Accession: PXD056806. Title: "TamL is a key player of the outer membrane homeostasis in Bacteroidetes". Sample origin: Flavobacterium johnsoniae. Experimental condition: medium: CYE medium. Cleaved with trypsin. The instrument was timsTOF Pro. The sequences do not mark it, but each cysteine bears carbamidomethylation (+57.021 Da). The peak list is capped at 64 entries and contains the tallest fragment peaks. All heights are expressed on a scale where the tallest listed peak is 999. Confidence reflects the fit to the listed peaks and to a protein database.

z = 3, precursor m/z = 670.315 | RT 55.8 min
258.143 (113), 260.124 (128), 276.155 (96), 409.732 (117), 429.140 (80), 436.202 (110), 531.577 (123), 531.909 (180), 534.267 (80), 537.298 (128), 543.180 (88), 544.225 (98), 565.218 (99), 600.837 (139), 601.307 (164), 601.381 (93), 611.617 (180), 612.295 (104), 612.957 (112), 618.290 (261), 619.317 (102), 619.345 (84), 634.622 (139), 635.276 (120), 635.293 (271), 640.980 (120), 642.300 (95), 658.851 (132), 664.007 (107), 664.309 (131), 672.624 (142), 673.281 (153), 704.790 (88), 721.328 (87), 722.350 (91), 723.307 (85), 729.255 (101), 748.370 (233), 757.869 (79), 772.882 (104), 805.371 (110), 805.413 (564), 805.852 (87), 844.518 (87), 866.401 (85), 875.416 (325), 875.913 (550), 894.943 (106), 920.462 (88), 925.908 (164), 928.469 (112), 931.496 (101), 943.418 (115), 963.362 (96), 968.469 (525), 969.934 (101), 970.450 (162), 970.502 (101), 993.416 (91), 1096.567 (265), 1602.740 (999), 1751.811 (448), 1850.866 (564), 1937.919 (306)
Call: ASTFDNNYKYGEMLVEK, probability 99%
Chemical formula: C89H133N21O30S; Explained intensity: 43%; Backbone bonds with an ion: 9 of 16; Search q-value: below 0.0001; From protein: GTP cyclohydrolase 1 (folE, A5FHM7); Residues: 87-103; Organism: Flavobacterium johnsoniae; Precursor neutral mass: 2007.923 Da; Order taken from the database: D5-Y8, G11-E12, M13-V15, E16-K17
Assignments: 1602.740 -> y13 | 805.413 -> y7 | 1850.866 -> y15 | 875.913 -> y14²⁺ iso1 | 968.469 -> y8 | 875.416 -> y14²⁺ | 1937.919 -> y16 | 1096.567 -> y9 | 664.309 -> p-H2O³⁺ | 260.124 -> b3 | 258.143 -> y2-H2O | 276.155 -> y2 | 866.401 -> y14-H2O²⁺ | 619.345 -> y5